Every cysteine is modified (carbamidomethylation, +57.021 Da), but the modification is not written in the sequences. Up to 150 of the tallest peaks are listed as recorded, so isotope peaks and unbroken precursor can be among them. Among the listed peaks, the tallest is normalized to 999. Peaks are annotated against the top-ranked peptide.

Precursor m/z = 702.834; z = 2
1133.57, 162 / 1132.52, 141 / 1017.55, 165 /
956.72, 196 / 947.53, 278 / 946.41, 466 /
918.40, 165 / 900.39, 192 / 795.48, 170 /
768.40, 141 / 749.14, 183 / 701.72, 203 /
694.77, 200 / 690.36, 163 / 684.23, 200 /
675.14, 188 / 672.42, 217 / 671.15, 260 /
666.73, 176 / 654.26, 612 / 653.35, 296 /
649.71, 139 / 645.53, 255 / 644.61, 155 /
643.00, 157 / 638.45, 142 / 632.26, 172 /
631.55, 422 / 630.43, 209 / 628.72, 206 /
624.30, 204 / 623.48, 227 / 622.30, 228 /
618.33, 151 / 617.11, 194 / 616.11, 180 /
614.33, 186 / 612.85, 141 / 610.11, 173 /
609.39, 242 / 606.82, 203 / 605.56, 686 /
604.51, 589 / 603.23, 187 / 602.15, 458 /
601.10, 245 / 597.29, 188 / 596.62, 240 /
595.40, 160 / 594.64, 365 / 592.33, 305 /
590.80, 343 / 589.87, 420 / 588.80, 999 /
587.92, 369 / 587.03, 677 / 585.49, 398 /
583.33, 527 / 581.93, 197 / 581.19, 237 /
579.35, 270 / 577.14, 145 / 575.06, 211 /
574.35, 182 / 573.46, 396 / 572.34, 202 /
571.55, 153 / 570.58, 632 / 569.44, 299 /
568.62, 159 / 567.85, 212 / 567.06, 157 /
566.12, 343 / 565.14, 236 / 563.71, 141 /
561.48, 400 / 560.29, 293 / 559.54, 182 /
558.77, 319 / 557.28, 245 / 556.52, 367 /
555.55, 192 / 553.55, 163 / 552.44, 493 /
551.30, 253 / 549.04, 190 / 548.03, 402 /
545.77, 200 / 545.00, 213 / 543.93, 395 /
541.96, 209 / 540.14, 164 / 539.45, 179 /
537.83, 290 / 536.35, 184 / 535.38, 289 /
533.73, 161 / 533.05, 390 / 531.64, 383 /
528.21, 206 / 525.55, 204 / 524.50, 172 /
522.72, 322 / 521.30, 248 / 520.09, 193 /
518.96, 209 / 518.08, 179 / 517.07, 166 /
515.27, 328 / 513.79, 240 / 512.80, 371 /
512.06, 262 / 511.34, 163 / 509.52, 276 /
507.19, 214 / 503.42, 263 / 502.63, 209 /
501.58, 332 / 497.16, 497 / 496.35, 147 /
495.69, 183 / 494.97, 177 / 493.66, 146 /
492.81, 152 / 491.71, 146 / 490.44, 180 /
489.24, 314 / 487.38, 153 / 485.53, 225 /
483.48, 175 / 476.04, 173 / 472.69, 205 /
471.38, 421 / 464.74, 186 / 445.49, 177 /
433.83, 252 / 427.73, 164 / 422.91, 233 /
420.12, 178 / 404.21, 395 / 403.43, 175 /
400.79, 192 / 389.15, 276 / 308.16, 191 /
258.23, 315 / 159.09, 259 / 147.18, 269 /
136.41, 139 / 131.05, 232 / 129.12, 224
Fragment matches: 147.18 is y1 +K | 389.15 is y3 +IE | 503.42 is y4 +N | 602.15 is y5 +V | 946.41 is y8 +DTQ | 1132.52 is y10 +GE | 159.09 is b2 +SA | 675.14 is b7 | 129.12 is y1-18 | 131.05 is a2 | 603.23 is y5 isotope | 947.53 is y8 isotope
Top candidate: SANGEDTQVNIEK, fairly confident, 90%
Modified residues: none
Molecular formula: C56H93N17O25
Calculated monoisotopic mass: 1403.6529 Da
Explained intensity: 8%
Cleavages seen: 8 of 12
Observed mass: 1403.653 Da
Stretches of unproven order: S1-A2, G4-E5, D6-T7, I11-E12

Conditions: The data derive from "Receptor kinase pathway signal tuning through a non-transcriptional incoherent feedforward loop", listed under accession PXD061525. Sample organism: Arabidopsis thaliana. Sample conditions: treatment: CLE45 peptide; material: seedlings; dose: 20 nM; time: 2 h treatment; extract: anti-GFP immunoprecipitate, MAKR5 gel band 60-100 kDa. Digestion: trypsin. The data come from Orbitrap Fusion. Fragment tolerance: 0.5 m/z.